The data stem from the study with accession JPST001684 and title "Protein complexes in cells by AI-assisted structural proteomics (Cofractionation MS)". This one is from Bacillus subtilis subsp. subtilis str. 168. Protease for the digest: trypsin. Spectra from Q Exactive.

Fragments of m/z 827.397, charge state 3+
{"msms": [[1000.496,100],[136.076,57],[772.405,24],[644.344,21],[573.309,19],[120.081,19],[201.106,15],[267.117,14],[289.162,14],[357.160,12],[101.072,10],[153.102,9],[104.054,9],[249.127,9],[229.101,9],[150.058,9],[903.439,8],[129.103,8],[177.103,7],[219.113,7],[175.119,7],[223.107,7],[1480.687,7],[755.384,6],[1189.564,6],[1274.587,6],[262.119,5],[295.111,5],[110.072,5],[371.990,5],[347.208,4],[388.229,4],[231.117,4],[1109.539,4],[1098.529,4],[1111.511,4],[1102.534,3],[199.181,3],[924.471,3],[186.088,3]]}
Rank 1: GFGILNHTFDSYQPMQAGQVGGR
Probability correct: 99%
Also possible: none close
PTMs: none; Molecular formula: C109H162N32O33S; Theoretical neutral mass: 2479.1703 Da; Intensity explained: 79%; Bonds covered: 11 of 22; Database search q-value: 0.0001; Source protein: Large ribosomal subunit assembly factor BipA (bipA, O07631); Protein positions: 463-485; Measured neutral mass: 2479.169 Da; Residues whose order the peaks leave open: G1-G3, I4-D10, Y12-Q13, G18-Q19
Fragment ions: 175.119 (y1), 289.162 (y3), 388.229 (y4), 573.309 (y6), 644.344 (y7), 772.405 (y8), 903.439 (y9), 1000.496 (y10), 262.119 (b3), 1102.534 (b10), 1189.564 (b11), 1480.687 (b13), 755.384 (y8-NH3), 1274.587 (y12-NH3), 177.103 (a2), 186.088 (int GQ), 201.106 (int PM-CO), 229.101 (int PM), 357.160 (int QPM), 101.072 (immonium Q), 104.054 (immonium M), 110.072 (immonium H), 120.081 (immonium F), 136.076 (immonium Y)